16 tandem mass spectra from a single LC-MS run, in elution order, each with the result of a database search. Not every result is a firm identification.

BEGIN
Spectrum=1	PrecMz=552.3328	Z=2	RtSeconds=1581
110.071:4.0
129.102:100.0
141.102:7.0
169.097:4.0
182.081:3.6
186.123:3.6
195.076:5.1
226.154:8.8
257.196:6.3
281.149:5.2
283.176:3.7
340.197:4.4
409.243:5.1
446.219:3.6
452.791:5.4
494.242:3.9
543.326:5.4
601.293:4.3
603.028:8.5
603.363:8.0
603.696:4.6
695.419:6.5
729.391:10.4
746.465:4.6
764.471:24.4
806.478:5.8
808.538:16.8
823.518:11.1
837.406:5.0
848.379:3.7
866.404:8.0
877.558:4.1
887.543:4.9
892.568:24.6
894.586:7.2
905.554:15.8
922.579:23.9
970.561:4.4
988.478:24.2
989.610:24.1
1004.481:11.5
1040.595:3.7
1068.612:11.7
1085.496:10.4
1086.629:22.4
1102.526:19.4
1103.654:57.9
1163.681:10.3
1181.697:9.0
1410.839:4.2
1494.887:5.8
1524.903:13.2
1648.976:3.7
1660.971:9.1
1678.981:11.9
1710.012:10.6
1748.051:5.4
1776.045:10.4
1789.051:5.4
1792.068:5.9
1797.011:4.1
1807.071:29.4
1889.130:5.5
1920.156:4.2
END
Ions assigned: 182.08: y1 +Y, 281.15: y2 +V, 409.24: y3 +K, 764.47: y6 +NKI, 892.57: y7 +K, 989.61: y8 +P, 340.20: b3 +NPK, 695.42: b6 +NKI, 823.52: b7 +K, 922.58: b8 +V, 195.08: b2-NH3, 806.48: b7-NH3, 905.55: b8-NH3, 452.79: b8-H2O 2+, 894.59: a8, 543.33: precursor-H2O 2+, 1103.65: precursor
First choice: NPKNKIKVY (very strong, 99%)
Mass error: +1.1 ppm
Cleavages seen: 6 of 8
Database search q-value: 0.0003
Protein: Exostosin-2 (EXT2, Q93063)
Measured neutral mass: 1102.651 Da

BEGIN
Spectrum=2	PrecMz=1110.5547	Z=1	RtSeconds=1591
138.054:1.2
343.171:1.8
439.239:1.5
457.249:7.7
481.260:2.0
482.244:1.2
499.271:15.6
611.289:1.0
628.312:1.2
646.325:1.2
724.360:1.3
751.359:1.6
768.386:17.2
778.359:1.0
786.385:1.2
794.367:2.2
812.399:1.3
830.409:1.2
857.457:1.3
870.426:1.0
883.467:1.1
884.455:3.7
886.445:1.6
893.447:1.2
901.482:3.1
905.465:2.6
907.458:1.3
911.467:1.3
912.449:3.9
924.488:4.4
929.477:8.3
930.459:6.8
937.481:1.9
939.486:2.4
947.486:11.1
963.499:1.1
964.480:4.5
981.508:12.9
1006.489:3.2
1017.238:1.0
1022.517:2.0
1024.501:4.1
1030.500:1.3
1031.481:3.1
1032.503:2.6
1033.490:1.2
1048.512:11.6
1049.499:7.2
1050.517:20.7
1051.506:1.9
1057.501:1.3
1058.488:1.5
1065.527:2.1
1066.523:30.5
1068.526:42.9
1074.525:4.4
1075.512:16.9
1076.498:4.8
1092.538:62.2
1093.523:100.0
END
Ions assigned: 768.39: y6, 924.49: y7 +R, 981.51: y8 +G, 343.17: b3 +EGR, 499.27: b4 +R, 628.31: b5 +E, 830.41: b7 +TT, 929.48: b8 +V, 751.36: y6-NH3, 907.46: y7-NH3, 963.50: y8-H2O, 964.48: y8-NH3, 481.26: b4-H2O, 482.24: b4-NH3, 611.29: b5-NH3, 812.40: b7-H2O, 911.47: b8-H2O, 912.45: b8-NH3, 901.48: a8, 1092.54: precursor-H2O, 1093.52: precursor-NH3
First choice: EGRRETTVY (very strong, 99%)
Mass error: +0.8 ppm
Cleavages seen: 7 of 8
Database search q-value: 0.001
Protein: Surfeit locus protein 2 (SURF2, Q15527)
Measured neutral mass: 1109.547 Da

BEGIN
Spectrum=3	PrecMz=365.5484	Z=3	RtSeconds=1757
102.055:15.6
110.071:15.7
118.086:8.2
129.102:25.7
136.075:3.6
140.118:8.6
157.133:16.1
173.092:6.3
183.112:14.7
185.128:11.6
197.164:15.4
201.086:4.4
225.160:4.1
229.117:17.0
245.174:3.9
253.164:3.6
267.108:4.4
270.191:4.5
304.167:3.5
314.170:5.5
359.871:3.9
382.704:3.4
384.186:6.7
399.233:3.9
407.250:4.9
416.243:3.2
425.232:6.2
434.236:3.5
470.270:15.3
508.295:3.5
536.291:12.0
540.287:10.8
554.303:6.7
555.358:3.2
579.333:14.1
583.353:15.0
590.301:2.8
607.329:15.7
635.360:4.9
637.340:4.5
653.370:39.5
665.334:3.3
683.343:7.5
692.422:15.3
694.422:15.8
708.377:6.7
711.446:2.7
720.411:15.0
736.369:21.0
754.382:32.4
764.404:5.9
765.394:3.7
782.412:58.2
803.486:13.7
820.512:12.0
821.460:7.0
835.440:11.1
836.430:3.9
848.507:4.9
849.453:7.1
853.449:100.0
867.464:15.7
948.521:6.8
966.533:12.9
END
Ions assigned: 118.09: y1 +V, 384.19: y3 +HE, 540.29: y4 +R, 653.37: y5 +I, 782.41: y6 +E, 853.45: y7 +A, 966.53: y8 +L, 711.45: b6, 848.51: b7 +H, 229.12: y2-H2O, 635.36: y5-H2O, 764.40: y6-H2O, 382.70: y6-H2O 2+, 835.44: y7-H2O, 836.43: y7-NH3, 948.52: y8-H2O, 225.16: b2-NH3, 694.42: b6-NH3, 416.24: b7-NH3 2+, 820.51: a7, 359.87: precursor-NH3 3+, 157.13: LA-CO internal, 173.09: AE-CO internal, 185.13: LA internal, 201.09: AE internal, 267.11: HE internal, 270.19: IR internal, 314.17: LAE internal, 399.23: EIR internal, 407.25: IRH internal, 470.27: AEIR internal, 536.29: EIRH internal, 102.06: immonium E, 110.07: immonium H
First choice: KLAEIRHEV (very strong, 99%)
Mass error: -0.9 ppm
Cleavages seen: 8 of 8
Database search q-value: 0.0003
Protein: Zinc finger MYM-type protein 5 (ZMYM5, Q9UJ78)
Measured neutral mass: 1093.623 Da

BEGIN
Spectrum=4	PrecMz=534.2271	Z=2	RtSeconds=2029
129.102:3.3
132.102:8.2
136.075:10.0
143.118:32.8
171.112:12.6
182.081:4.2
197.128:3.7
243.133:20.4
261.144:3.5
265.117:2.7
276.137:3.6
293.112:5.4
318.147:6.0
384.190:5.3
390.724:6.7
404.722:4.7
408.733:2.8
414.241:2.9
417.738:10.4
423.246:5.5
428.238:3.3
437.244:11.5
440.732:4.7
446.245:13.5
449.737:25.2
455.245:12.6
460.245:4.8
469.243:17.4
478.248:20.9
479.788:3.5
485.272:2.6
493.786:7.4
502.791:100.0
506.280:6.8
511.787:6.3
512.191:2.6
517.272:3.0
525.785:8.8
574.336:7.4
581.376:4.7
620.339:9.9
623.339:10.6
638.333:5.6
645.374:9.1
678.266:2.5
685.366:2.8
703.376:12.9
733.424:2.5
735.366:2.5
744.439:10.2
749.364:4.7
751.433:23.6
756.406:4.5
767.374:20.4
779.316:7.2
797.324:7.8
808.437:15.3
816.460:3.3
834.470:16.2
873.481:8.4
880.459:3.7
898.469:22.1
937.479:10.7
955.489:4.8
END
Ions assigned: 182.08: y1 +Y, 512.19: b4, 797.32: b7-H2O, 136.08: immonium Y
First choice: HDMQTTTAY (strong, 85%)
Mass error: +0.6 ppm
Cleavages seen: 2 of 8
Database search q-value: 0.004
Protein: Tumor protein D53 (TPD52L1, Q16890)
Measured neutral mass: 1066.440 Da
Looks chimeric with: GLM(ox)KKAYEL (2+), giving 132.10: y1, 171.11: b2, 261.14: y2, 318.15: b3, 446.25: b4, 574.34: b5, 623.34: y5, 645.37: b6, 751.43: y6, 808.44: b7, 898.47: y7, 937.48: b8

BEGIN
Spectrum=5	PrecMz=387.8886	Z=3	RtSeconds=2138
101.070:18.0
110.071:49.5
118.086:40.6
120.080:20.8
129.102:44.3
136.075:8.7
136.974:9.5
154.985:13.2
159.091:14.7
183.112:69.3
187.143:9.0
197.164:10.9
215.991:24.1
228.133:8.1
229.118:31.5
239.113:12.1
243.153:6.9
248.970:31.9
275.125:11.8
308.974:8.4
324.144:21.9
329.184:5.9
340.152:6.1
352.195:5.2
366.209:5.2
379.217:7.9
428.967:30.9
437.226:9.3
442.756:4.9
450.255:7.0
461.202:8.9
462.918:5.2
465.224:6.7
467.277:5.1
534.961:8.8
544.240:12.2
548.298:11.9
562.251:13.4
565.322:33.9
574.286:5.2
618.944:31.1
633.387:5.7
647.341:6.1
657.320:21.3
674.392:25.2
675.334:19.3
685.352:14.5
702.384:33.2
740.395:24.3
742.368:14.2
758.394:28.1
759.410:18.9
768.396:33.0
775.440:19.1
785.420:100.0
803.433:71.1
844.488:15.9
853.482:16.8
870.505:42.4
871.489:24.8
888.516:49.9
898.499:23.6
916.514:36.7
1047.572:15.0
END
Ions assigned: 118.09: y1 +V, 565.32: b4, 702.38: b5 +H, 803.43: b6 +T, 916.51: b7 +L, 228.13: y2-H2O, 229.12: y2-NH3, 548.30: b4-NH3, 685.35: b5-NH3, 785.42: b6-H2O, 898.50: b7-H2O, 450.26: b7-NH3 2+, 674.39: a5, 775.44: a6, 888.52: a7, 352.20: HTL internal, 437.23: LWH internal, 461.20: WHH internal, 562.25: WHHT internal, 574.29: LWHH internal, 101.07: immonium Q, 110.07: immonium H, 159.09: immonium W
First choice: KLWHHTLQV (very strong, 99%)
Mass error: -1.3 ppm
Cleavages seen: 5 of 8
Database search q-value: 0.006
Protein: tRNA-dihydrouridine(16/17) synthase [NAD(P)(+)]-like (DUS1L, Q6P1R4)
Measured neutral mass: 1160.644 Da

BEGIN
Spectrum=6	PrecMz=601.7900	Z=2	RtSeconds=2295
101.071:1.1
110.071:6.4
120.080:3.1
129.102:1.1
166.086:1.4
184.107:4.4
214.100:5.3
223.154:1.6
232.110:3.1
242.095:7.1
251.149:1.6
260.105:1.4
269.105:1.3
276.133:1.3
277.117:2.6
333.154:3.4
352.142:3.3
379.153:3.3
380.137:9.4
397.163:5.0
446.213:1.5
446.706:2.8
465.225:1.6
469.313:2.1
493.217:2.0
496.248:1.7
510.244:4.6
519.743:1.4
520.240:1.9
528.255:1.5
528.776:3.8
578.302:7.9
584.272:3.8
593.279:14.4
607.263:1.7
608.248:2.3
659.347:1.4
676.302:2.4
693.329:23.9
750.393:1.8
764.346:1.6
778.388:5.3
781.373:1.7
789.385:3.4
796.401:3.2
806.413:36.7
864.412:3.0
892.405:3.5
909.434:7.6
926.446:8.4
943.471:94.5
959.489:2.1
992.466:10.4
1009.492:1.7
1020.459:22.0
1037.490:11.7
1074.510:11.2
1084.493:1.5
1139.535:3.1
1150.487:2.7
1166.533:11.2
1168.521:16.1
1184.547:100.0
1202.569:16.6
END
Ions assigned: 166.09: y1 +F, 578.30: y4 +RQQ, 693.33: y5 +D, 806.41: y6 +L, 943.47: y7 +H, 1074.51: y8 +M, 260.11: b2 +QM, 397.16: b3 +H, 510.24: b4 +L, 781.37: b6 +DR, 909.43: b7 +Q, 1037.49: b8 +Q, 276.13: y2-H2O, 277.12: y2-NH3, 676.30: y5-NH3, 789.39: y6-NH3, 926.45: y7-NH3, 242.10: b2-H2O, 379.15: b3-H2O, 380.14: b3-NH3, 493.22: b4-NH3, 607.26: b5-H2O, 608.25: b5-NH3, 764.35: b6-NH3, 892.41: b7-NH3, 446.21: b7-H2O 2+, 446.71: b7-NH3 2+, 1020.46: b8-NH3, 101.07: a1, 232.11: a2, 1009.49: a8, 593.28: precursor-NH3 2+, 1202.57: precursor, 223.15: HL-CO internal, 251.15: HL internal, 269.11: MH internal, 110.07: immonium H, 120.08: immonium F
First choice: QMHLDRQQF (very strong, 99%)
Mass error: -0.6 ppm
Cleavages seen: 8 of 8
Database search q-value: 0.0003
Protein: Protein transport protein Sec24D (SEC24D, O94855)
Measured neutral mass: 1201.565 Da

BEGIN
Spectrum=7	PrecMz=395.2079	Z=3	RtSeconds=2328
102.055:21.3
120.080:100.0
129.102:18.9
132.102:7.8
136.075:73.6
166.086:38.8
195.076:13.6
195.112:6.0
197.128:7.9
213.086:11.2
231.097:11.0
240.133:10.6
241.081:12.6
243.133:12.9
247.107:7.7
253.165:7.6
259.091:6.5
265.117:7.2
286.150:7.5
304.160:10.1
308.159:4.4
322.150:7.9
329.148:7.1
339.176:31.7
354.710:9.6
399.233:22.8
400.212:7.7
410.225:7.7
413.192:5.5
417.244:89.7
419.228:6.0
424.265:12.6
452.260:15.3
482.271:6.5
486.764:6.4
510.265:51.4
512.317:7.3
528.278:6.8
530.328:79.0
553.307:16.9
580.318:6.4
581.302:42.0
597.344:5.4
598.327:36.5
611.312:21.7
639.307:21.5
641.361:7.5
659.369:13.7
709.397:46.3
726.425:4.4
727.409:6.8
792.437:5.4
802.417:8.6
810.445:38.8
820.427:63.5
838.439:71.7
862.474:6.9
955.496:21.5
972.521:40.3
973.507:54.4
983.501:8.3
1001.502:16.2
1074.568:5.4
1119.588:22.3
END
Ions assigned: 166.09: y1 +F, 329.15: y2 +Y, 528.28: y8 2+, 598.33: b5, 726.43: b6 +K, 339.18: b3-NH3, 452.26: b4-NH3, 580.32: b5-H2O, 581.30: b5-NH3, 709.40: b6-NH3, 354.71: b6-H2O 2+, 838.44: b7-NH3, 419.23: b7-H2O 2+, 1001.50: b8-NH3, 399.23: RLE internal, 102.06: immonium E, 120.08: immonium F, 136.08: immonium Y
First choice: QARLEKEYF (very strong, 99%)
Mass error: -1.2 ppm
Cleavages seen: 5 of 8
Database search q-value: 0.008
Protein: NPC intracellular cholesterol transporter 1 (NPC1, O15118)
Measured neutral mass: 1182.602 Da

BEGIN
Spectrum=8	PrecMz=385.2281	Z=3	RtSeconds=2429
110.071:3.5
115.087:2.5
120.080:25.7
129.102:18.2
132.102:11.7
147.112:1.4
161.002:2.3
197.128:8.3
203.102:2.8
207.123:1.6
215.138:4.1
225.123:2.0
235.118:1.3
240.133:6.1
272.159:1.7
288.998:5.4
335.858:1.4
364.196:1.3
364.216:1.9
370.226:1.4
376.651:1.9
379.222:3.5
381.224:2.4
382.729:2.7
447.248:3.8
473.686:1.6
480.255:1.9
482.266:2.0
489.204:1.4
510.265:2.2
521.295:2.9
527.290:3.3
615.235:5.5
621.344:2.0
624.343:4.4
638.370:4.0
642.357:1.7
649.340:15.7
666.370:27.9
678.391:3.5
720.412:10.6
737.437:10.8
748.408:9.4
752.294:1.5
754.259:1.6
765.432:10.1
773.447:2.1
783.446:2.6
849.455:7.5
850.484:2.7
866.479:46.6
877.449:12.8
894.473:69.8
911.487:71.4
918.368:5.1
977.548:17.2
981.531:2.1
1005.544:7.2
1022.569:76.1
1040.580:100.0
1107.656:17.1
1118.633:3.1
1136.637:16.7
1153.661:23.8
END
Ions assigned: 132.10: y1 +L, 773.45: y6, 225.12: b2 +(pyro)-QL, 381.22: b3 +R, 510.27: b4 +E, 666.37: b5 +R, 765.43: b6 +V, 894.47: b7 +E, 1022.57: b8 +K, 364.20: b3-NH3, 649.34: b5-NH3, 748.41: b6-NH3, 877.45: b7-NH3, 1005.54: b8-NH3, 197.13: a2, 638.37: a5, 737.44: a6, 866.48: a7, 379.22: precursor-H2O 3+, 1153.66: precursor
First choice: (pyro)-QLRERVEKL (very strong, 99%)
Mass error: +0.8 ppm
Cleavages seen: 7 of 8
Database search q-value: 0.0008
Protein: Indoleamine 2,3-dioxygenase 1 (IDO1, P14902)
Measured neutral mass: 1152.662 Da

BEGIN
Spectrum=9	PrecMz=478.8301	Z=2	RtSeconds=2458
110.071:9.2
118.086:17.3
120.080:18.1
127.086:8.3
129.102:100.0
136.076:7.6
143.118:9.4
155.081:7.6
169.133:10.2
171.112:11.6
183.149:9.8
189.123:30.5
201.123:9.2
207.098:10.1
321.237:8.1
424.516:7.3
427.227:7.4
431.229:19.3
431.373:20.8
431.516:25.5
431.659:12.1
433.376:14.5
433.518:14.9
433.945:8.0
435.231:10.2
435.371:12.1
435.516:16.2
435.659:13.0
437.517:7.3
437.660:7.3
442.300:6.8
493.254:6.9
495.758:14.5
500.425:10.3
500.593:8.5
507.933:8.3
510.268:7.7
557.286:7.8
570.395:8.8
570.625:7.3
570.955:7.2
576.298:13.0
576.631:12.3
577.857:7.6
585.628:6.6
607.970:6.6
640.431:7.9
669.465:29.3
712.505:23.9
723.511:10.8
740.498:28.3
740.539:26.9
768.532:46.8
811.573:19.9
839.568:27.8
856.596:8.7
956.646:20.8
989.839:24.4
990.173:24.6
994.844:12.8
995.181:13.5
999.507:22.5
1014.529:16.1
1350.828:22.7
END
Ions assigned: 118.09: y1 +V, 189.12: y2 +A, 570.40: b5, 669.47: b6 +V, 768.53: b7 +V, 839.57: b8 +A, 171.11: y2-H2O, 740.54: a7, 811.57: a8, 956.65: precursor
First choice: KTLKVVVAV (very strong, 98%)
Mass error: +2.8 ppm
Cleavages seen: 4 of 8
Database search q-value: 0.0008
Protein: C5a anaphylatoxin chemotactic receptor 1 (C5AR1, P21730)
Measured neutral mass: 955.646 Da

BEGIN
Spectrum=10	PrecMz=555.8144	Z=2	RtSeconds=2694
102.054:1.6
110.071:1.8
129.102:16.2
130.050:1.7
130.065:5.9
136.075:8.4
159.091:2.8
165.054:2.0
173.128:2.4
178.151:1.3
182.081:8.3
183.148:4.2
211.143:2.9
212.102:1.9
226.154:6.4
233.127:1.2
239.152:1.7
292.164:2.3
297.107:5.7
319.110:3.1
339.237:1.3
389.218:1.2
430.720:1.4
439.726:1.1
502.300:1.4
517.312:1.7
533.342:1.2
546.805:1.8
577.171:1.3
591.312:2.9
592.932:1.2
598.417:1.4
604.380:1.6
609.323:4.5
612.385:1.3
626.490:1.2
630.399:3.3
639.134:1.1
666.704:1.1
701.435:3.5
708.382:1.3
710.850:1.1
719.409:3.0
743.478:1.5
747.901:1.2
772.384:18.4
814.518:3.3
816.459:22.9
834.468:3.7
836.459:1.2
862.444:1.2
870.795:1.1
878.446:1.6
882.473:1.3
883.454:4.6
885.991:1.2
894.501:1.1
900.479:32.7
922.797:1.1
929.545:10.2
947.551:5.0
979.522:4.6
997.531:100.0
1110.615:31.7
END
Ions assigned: 182.08: y1 +Y, 297.11: y2 +D, 609.32: y5 +KLA, 772.38: y6 +Y, 900.48: y7 +K, 997.53: y8 +P, 211.14: b2 +LP, 339.24: b3 +K, 502.30: b4 +Y, 630.40: b5 +K, 743.48: b6 +L, 814.52: b7 +A, 929.55: b8 +D, 591.31: y5-H2O, 882.47: y7-H2O, 883.45: y7-NH3, 979.52: y8-H2O, 612.39: b5-H2O, 183.15: a2, 546.81: precursor-H2O 2+, 1110.62: precursor, 226.15: PK internal, 292.16: KY internal, 389.22: PKY internal, 517.31: PKYK internal, 533.34: KYKL internal, 701.44: PKYKLA internal, 136.08: immonium Y
First choice: LPKYKLADY (very strong, 99%)
Mass error: +1.9 ppm
Cleavages seen: 8 of 8
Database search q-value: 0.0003
Protein: GRB10-interacting GYF protein 2 (GIGYF2, Q6Y7W6)
Measured neutral mass: 1109.614 Da

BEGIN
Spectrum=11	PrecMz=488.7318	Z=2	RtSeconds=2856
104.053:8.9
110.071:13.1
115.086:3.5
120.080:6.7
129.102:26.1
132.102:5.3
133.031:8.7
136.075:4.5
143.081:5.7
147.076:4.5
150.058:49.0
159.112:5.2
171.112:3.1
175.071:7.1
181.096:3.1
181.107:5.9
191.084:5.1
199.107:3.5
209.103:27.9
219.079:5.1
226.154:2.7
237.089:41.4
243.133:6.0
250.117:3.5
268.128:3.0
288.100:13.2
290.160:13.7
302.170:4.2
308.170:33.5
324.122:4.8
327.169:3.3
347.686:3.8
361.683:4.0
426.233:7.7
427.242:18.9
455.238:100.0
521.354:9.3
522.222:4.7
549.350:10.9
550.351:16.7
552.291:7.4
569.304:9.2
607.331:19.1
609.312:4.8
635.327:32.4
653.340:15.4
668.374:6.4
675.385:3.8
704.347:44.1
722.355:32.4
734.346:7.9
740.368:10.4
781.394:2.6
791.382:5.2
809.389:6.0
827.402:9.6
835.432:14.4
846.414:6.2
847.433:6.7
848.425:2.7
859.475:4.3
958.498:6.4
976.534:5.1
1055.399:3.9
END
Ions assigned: 150.06: y1 +M, 237.09: y2 +S, 324.12: y3 +S, 522.22: y5 +PT, 209.10: b2 +HA, 308.17: b3 +V, 455.24: b4 +F, 552.29: b5 +P, 653.34: b6 +T, 327.17: b6 2+, 740.37: b7 +S, 827.40: b8 +S, 219.08: y2-H2O, 290.16: b3-H2O, 635.33: b6-H2O, 722.36: b7-H2O, 361.68: b7-H2O 2+, 809.39: b8-H2O, 181.11: a2, 427.24: a4, 147.08: SS-CO internal, 171.11: AV internal, 175.07: SS internal, 181.10: PT-H2O internal, 199.11: PT internal, 104.05: immonium M, 110.07: immonium H, 120.08: immonium F
First choice: HAVFPTSSM (very strong, 99%)
Mass error: +0.7 ppm
Cleavages seen: 7 of 8
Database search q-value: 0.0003
Protein: Beta-adducin (ADD2, P35612)
Measured neutral mass: 975.449 Da

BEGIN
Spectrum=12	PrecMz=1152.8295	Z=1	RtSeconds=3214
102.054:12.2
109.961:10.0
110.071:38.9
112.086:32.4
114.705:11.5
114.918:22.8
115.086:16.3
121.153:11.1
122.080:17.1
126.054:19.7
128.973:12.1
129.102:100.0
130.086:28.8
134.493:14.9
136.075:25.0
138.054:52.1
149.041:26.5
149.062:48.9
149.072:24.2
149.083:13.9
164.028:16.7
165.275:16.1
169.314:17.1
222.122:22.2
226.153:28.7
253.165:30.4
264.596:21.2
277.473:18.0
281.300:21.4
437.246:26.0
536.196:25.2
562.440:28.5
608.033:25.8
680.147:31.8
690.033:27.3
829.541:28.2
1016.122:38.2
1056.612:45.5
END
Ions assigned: 112.09: immonium R-NH3
First choice: KLLKRLRLL (weak, 60%)
Measured neutral mass: 1151.822 Da

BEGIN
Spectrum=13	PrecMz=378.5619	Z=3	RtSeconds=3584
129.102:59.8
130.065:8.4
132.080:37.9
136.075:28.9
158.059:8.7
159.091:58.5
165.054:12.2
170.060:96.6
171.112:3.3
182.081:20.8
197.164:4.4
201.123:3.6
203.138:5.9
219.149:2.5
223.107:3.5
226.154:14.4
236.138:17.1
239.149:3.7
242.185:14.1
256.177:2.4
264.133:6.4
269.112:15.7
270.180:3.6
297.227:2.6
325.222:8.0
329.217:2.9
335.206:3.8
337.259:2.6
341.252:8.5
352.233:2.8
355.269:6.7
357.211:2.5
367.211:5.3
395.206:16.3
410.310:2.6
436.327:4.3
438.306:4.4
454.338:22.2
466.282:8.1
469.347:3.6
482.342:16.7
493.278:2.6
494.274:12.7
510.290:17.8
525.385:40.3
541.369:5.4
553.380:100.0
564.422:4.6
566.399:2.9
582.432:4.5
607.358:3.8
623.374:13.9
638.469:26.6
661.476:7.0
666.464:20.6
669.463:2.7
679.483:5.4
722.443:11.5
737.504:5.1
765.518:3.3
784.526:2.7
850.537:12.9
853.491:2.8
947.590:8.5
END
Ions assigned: 182.08: y1 +Y, 269.11: y2 +S, 510.29: y4 +KI, 623.37: y5 +L, 722.44: y6 +V, 850.54: y7 +K, 947.59: y8 +P, 395.21: b3-NH3, 494.27: b4-NH3, 607.36: b5-NH3, 325.22: PKV internal, 329.22: KIS internal, 341.25: KVL internal, 355.27: LKI internal, 438.31: PKVL internal, 454.34: VLKI internal, 469.35: KVLK internal, 566.40: PKVLK internal, 679.48: PKVLKI internal, 136.08: immonium Y, 159.09: immonium W
First choice: WPKVLKISY (very strong, 99%)
Mass error: -0.5 ppm
Cleavages seen: 7 of 8
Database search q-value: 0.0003
Measured neutral mass: 1132.664 Da

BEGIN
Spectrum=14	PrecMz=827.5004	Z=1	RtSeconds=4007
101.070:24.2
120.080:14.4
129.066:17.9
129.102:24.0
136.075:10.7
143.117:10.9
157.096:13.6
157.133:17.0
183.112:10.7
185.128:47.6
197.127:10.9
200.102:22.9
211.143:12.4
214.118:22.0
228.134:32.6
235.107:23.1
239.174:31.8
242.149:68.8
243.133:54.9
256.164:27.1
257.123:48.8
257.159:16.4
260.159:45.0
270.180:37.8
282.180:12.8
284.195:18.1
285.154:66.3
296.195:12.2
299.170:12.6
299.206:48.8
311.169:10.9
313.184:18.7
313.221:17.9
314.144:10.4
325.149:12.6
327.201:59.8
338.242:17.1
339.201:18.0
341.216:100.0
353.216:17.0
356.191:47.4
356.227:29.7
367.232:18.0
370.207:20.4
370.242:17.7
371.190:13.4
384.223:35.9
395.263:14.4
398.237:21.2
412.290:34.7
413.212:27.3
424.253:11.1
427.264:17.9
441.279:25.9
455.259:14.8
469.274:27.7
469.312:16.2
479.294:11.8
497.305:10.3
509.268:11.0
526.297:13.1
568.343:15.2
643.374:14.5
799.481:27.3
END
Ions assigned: 260.16: y2 +QL, 643.37: y7, 185.13: b2 +IA, 284.20: b3 +V, 341.22: b4 +G, 497.31: b6 +VG, 568.34: b7 +A, 242.15: y2-H2O, 313.18: y3-H2O, 370.21: y4-H2O, 371.19: y4-NH3, 479.29: b6-H2O, 157.13: a2, 313.22: a4, 469.31: a6, 101.07: immonium Q
First choice: IAVGVGAQL (very strong, 99%)
Mass error: +2.3 ppm
Cleavages seen: 5 of 8
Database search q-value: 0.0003
Protein: CD63 antigen (CD63, P08962)
Measured neutral mass: 826.493 Da

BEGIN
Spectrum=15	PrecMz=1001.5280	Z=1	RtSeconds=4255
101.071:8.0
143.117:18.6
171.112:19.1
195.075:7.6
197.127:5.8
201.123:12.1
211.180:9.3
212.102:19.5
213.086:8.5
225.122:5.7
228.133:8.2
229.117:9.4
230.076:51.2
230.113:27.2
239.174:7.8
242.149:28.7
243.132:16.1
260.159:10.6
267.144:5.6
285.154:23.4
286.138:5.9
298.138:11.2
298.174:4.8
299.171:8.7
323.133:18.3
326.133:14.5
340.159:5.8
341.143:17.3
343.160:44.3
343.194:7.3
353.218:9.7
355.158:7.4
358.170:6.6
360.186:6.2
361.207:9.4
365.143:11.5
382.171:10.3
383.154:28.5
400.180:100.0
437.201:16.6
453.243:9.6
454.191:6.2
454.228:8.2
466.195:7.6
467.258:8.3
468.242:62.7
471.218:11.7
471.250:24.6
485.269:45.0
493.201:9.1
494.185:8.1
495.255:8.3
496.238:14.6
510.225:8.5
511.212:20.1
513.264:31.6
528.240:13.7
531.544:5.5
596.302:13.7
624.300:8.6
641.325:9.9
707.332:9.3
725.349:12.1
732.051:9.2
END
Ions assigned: 260.16: y2 +QL, 361.21: y3 +T, 171.11: b2 +GL, 285.15: b3 +N, 400.18: b4 +D, 513.26: b5 +L, 641.33: b6 +Q, 242.15: y2-H2O, 343.19: y3-H2O, 471.25: y4-H2O, 382.17: b4-H2O, 383.15: b4-NH3, 495.26: b5-H2O, 496.24: b5-NH3, 624.30: b6-NH3, 725.35: b7-NH3, 143.12: a2, 485.27: a5, 340.16: QTQ-H2O internal, 343.16: LND internal, 358.17: QTQ internal, 471.22: NDLQ internal, 101.07: immonium Q
First choice: GLNDLQTQL (very strong, 99%)
Mass error: +1.8 ppm
Cleavages seen: 6 of 8
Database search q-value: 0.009
Protein: Probable ATP-dependent RNA helicase DDX60 (DDX60, Q8IY21)
Measured neutral mass: 1000.521 Da

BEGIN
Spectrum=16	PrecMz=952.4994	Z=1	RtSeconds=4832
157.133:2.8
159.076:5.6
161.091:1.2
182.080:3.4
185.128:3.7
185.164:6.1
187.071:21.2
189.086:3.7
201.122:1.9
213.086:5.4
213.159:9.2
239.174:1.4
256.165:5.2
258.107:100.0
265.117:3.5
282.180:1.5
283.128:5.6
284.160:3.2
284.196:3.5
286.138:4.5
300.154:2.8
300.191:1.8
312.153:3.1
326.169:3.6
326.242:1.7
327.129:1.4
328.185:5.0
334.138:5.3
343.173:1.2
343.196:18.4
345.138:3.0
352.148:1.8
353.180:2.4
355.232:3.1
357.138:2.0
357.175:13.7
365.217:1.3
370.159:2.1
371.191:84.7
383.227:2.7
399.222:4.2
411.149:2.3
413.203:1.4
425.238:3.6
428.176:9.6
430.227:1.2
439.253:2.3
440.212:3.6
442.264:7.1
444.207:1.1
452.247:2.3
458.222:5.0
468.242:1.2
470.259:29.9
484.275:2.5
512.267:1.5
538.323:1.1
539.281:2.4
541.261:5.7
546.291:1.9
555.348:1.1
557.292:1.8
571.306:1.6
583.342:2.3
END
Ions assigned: 182.08: y1 +Y, 283.13: y2 +T, 370.16: y3 +S, 187.07: b2 +DA, 258.11: b3 +A, 371.19: b4 +I, 470.26: b5 +V, 583.34: b6 +L, 265.12: y2-H2O, 352.15: y3-H2O, 353.18: b4-H2O, 452.25: b5-H2O, 159.08: a2, 343.20: a4, 442.26: a5, 555.35: a6, 157.13: AI-CO internal, 161.09: ST-CO internal, 185.13: AI internal, 185.16: IV-CO internal, 189.09: ST internal, 201.12: LS internal, 213.16: IV internal, 256.17: AAI internal, 282.18: VLS-H2O internal, 284.20: AIV internal, 300.19: VLS internal, 326.24: IVL internal, 355.23: AAIV internal
First choice: DAAIVLSTY (very strong, 99%)
Mass error: +0.9 ppm
Cleavages seen: 7 of 8
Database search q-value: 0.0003
Protein: Protein N-lysine methyltransferase METTL21A (METTL21A, Q8WXB1)
Measured neutral mass: 951.492 Da

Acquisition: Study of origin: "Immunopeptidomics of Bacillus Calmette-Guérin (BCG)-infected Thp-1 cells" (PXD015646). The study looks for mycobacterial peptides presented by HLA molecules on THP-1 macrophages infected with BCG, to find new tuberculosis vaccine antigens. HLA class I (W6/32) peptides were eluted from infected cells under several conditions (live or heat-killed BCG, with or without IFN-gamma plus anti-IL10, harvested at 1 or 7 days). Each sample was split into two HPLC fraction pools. The sample: organism: Homo sapiens infected with Mycobacterium bovis BCG; strain: THP-1; material: macrophage-like cells (PMA-differentiated); treatment: infection with BCG-GFP; extract: HLA class I-bound peptides (W6/32 immunoprecipitation); fraction: pooled odd HPLC fractions. Digestion enzyme: none used. Instrument: Orbitrap Fusion Lumos.